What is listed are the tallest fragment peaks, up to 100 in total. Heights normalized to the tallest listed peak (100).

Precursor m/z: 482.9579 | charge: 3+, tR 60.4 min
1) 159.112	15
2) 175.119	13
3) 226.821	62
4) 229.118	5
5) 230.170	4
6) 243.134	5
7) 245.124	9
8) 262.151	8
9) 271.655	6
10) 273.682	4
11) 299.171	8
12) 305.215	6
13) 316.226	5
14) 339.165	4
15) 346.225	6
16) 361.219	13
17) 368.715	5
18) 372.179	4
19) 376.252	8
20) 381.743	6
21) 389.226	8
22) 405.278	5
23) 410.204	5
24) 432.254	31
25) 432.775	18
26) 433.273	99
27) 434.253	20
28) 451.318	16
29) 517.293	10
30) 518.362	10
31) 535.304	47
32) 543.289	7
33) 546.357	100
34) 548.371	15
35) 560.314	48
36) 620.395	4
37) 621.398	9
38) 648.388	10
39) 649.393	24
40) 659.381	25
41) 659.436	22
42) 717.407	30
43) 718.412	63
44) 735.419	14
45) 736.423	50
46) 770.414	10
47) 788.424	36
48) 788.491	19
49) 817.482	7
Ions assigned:
175.12 y1
229.12 EV internal
243.13 IE internal
245.12 y2-NH3
262.15 y2
271.66 y5-H2O²⁺
299.17 VQA internal
305.22 whole tag
361.22 y3
405.28 a1
432.25 y4
433.27 b1
518.36 a2
543.29 y5-NH3
546.36 b2
560.31 y5
659.38 y6
659.44 b3
770.41 y7-H2O
788.42 y7
788.49 b4
Candidate sequences: {"(+304.21)-QLIEVQAVSR": 0.99}
Modified residues: a TMTpro tag on the N-terminus
Formula: C57[13C]7H112N16[15N]2O19
Precursor mass error: -0.6 ppm
Share of listed intensity explained: 51%
Bonds covered: 9 of 9
Protein match: Amine oxidase, flavin-containing (Bd2540, Q6MK71)

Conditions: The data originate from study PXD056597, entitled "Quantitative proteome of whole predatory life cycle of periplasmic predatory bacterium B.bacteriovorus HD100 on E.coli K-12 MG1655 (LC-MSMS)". organism=Bdellovibrio bacteriovorus HD100. Experimental condition: strain: HD100 and K-12 MG1655; material: cell pellet; genotype: wild type; medium: Ca/HEPES buffer. Proteins were cut into peptides with trypsin. The experiment used Orbitrap Fusion Lumos as its mass spectrometer.